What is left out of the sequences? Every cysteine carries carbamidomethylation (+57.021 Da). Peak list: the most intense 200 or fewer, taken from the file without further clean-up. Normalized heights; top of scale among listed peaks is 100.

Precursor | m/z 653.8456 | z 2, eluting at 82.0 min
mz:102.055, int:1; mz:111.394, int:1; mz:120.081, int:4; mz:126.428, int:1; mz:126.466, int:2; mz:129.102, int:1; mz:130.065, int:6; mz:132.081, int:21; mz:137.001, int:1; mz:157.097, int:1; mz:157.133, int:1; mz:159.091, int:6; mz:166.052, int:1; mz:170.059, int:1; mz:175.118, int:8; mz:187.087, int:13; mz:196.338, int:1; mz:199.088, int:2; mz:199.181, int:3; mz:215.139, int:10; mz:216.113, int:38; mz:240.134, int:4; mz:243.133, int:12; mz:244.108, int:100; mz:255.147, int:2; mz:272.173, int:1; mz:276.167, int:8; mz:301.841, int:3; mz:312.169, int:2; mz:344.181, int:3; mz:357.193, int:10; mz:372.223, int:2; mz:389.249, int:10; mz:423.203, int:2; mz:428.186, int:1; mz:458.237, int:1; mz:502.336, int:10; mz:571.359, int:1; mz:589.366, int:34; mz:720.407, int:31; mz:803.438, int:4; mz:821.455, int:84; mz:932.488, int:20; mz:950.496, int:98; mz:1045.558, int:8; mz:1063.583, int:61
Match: GWLETMSLLTR (0.99)
Mods: none
Calculated monoisotopic mass: 1305.6751 Da
Precursor mass error: +1.2 ppm
Explained intensity: 87%
Protein match: Importin N-terminal domain-containing protein (SMACR_04482, A0A8S9A044)
Precursor neutral mass: 1305.677 Da
Order not shown by the fragments: G1-W2
Peak identities:
* 244.108 = b2
* 950.496 = y8
* 821.455 = y7
* 1063.583 = y9
* 216.113 = a2
* 589.366 = y5
* 720.407 = y6
* 932.488 = y8-H2O
* 243.133 = internal LE
* 389.249 = y3
* 357.193 = b3
* 215.139 = internal LT
* 502.336 = y4
* 175.118 = y1
* 276.167 = y2
* 159.091 = Imm-W
* 803.438 = y7-H2O
* 344.181 = internal LET
* 372.223 = y3-NH3
* 571.359 = y5-H2O
* 102.055 = Imm-E

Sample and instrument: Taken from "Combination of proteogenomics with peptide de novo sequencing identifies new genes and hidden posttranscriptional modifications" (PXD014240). organism=Sordaria macrospora. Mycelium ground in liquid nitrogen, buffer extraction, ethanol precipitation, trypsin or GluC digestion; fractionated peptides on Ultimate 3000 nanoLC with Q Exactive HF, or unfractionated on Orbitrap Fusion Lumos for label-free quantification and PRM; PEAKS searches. Sample details: strain: R19027 (wild type); genotype: wild type; genome: PRJNA391581; material: mycelium; time: 7 days; medium: BMM liquid medium; method: trypsin digestion, pH 8. Protease: trypsin.